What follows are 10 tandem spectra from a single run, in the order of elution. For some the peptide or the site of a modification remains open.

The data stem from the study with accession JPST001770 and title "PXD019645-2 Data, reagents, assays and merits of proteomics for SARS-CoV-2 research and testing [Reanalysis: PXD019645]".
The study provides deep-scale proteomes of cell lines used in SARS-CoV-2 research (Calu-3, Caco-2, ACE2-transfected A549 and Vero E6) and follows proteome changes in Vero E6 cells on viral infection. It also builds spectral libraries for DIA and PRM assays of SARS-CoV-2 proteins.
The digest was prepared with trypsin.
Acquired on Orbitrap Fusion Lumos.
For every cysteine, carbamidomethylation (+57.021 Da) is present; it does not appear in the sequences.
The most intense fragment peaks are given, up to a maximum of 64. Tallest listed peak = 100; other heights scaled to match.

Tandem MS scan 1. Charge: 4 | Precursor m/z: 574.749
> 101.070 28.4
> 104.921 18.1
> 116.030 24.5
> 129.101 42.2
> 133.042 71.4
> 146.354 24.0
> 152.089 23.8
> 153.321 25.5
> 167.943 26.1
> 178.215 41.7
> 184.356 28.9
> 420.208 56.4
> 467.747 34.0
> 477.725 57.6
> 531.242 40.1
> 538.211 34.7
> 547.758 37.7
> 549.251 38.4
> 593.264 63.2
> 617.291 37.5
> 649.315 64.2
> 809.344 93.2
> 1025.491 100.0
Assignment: KVEHQTACACSSQCTQGSEK (fairly high)
Monoisotopic mass: 2294.9678 Da
Fragment assignments: 1025.491 = b9; 809.344 = y7; 133.042 = Imm-C(cam); 649.315 = y6; 593.264 = b10 2+; 477.725 = b8 2+; 420.208 = y4; 129.101 = y1-H2O; 531.242 = y5-NH3; 101.070 = Imm-Q

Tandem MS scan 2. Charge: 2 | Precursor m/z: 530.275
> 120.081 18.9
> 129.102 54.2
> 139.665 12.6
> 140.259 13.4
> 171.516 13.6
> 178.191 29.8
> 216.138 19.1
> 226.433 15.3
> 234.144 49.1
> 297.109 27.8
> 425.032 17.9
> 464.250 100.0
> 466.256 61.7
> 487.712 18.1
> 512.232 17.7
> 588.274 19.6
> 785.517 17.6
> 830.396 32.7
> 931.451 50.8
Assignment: unassigned

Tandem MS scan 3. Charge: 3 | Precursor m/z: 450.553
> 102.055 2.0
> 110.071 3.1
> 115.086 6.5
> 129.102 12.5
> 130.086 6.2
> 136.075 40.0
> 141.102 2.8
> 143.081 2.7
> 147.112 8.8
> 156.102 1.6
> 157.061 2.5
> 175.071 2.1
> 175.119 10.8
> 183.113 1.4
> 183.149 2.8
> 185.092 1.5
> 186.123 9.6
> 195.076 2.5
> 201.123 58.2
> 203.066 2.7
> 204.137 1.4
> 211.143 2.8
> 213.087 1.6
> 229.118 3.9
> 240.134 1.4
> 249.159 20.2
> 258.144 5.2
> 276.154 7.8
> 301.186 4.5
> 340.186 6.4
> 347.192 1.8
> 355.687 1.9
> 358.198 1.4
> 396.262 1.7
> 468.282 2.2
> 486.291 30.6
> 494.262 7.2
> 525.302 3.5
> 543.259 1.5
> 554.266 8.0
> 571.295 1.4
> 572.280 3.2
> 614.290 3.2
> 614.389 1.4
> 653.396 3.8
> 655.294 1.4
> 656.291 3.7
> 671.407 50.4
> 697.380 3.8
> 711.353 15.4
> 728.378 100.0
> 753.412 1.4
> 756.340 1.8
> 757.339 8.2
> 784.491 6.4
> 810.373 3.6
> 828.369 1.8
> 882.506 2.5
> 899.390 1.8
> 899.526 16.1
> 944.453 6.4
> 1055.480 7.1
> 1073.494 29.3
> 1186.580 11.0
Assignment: YIETDPANRDR (medium)
Fragment assignments: 728.378 = y6; 136.075 = Imm-Y; 1073.494 = y9; 249.159 = a2; 711.353 = y6-NH3; 1186.580 = y10; 175.119 = y1; 554.266 = internal PANRD; 1055.480 = y9-H2O; 944.453 = y8; 102.055 = Imm-E; 355.687 = y6-H2O 2+; 213.087 = internal DP; 185.092 = internal DP-CO; 543.259 = y4-NH3

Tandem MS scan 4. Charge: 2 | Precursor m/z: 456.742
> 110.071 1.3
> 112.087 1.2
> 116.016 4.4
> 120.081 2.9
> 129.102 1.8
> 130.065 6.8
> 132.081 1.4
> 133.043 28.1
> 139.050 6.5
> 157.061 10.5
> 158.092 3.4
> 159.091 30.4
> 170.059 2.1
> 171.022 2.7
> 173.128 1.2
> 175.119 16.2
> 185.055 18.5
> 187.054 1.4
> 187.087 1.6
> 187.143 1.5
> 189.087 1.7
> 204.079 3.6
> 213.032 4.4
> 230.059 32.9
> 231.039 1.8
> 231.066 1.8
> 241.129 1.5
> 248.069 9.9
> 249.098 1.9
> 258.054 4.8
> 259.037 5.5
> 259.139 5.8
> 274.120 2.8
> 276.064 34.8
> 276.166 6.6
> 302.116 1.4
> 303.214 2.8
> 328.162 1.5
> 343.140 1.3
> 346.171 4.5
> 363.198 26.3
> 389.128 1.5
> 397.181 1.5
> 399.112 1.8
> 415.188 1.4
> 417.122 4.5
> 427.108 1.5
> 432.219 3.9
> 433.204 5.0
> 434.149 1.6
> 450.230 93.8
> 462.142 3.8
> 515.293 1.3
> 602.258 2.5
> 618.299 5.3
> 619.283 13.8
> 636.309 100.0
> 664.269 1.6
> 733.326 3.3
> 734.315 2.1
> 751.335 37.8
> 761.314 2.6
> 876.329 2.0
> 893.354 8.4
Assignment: unknown

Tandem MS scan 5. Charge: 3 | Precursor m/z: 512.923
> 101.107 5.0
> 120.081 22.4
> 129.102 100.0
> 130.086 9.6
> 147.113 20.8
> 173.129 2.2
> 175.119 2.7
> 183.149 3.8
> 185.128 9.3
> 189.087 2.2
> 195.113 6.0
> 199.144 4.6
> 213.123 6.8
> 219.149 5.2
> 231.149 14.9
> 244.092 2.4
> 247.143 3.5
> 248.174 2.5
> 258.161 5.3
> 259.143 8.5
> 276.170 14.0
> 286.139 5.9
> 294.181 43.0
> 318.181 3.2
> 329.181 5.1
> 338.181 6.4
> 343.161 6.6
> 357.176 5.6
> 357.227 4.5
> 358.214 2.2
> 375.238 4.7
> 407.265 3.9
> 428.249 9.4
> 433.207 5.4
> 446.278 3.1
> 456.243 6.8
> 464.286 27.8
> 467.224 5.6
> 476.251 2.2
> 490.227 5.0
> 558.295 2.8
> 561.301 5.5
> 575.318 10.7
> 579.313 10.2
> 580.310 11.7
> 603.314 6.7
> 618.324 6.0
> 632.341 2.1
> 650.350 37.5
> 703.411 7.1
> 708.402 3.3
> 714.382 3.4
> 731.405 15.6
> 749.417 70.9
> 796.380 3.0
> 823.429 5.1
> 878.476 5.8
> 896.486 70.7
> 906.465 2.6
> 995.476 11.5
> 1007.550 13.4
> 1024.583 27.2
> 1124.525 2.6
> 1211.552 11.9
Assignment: unassigned

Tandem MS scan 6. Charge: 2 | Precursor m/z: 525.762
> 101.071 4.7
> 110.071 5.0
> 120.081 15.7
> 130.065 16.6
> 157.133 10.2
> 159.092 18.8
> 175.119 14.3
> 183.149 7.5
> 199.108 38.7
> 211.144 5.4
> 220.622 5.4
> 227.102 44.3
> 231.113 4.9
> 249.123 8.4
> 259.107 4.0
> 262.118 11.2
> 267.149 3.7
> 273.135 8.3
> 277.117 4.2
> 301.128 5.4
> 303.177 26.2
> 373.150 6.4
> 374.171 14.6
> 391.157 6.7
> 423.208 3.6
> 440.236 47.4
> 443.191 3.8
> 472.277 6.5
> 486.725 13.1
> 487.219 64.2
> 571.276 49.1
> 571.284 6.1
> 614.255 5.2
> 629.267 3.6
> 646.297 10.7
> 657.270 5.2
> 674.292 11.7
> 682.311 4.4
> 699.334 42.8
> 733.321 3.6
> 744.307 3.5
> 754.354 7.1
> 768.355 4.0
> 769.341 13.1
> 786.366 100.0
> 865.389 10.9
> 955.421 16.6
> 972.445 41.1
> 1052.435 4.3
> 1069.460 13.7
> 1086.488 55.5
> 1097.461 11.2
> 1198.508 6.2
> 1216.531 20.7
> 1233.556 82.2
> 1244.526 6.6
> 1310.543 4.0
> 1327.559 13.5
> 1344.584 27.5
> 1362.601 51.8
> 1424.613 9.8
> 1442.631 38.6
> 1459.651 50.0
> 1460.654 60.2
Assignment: unidentified

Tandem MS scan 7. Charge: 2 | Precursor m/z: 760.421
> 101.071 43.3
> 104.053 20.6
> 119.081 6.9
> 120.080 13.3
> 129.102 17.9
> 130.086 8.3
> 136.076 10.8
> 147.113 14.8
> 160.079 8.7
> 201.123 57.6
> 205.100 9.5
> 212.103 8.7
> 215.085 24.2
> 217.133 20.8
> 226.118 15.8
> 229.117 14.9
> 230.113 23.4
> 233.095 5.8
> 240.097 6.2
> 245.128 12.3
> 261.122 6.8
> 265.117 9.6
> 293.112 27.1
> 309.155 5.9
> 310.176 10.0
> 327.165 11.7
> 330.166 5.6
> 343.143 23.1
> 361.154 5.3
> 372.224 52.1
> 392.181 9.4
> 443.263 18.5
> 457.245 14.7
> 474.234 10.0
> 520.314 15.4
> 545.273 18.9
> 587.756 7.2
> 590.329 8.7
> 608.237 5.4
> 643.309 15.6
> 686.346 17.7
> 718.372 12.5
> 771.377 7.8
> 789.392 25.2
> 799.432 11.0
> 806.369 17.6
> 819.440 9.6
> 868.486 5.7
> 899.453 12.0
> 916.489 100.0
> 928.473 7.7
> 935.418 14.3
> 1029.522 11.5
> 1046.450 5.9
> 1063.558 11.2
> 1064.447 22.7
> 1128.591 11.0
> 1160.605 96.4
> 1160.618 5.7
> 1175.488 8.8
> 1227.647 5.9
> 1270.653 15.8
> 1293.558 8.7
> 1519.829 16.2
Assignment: none found

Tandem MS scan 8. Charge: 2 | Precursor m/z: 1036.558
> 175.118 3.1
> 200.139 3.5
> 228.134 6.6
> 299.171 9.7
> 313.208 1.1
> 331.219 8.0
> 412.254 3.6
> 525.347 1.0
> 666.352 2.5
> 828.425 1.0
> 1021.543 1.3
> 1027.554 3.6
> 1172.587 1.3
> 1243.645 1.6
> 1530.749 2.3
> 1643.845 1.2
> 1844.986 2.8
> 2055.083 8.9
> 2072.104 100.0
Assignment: NIAIISEAASSGISLQADRR (fairly high)
Monoisotopic mass: 2071.1022 Da
Fragment assignments: 2072.104 = precursor; 299.171 = b3; 331.219 = y2; 228.134 = b2; 412.254 = b4; 1027.554 = precursor-H2O 2+; 200.139 = a2; 175.118 = y1; 1844.986 = y18; 666.352 = y13 2+; 1530.749 = y15-NH3; 1243.645 = y12-NH3; 1172.587 = y11-NH3; 1643.845 = y16-NH3; 313.208 = y2-H2O; 828.425 = y7-NH3

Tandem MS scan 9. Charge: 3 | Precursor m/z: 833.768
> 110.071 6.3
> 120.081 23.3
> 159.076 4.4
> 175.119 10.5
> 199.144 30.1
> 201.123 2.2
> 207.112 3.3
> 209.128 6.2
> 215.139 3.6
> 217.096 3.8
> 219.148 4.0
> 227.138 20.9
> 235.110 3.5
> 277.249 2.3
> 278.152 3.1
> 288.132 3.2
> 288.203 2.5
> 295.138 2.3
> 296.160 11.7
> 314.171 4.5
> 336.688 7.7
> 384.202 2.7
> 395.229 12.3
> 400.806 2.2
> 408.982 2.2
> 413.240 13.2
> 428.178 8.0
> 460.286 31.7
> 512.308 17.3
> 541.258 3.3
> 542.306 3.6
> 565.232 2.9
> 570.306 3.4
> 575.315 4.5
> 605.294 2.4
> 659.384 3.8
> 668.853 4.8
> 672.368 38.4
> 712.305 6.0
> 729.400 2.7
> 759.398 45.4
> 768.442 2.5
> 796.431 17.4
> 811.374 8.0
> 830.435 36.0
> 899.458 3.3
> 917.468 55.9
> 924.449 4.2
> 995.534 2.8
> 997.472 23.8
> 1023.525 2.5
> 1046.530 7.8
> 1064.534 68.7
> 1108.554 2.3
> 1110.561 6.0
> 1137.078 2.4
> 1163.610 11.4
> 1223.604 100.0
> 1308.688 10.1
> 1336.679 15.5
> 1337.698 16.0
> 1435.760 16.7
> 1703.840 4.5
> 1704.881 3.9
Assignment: no confident match

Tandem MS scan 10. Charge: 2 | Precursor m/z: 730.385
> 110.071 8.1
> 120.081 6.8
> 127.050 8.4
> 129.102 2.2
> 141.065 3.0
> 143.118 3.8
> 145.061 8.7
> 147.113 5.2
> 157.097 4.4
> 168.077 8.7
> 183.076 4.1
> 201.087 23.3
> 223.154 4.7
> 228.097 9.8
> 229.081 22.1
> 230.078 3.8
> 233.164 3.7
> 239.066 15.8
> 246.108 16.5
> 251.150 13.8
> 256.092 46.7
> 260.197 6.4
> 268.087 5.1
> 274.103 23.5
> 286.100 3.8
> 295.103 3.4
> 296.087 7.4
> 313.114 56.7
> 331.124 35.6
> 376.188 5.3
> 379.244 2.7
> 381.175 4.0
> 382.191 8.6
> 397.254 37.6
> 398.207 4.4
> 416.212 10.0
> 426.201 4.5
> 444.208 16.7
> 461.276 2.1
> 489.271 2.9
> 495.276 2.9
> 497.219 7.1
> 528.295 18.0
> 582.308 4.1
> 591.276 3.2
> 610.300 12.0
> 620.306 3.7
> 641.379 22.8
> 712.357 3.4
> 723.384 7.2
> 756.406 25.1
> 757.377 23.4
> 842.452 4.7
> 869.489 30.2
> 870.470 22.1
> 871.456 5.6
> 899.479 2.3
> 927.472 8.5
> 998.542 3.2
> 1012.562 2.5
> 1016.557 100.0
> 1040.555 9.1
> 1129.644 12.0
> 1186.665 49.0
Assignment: unidentified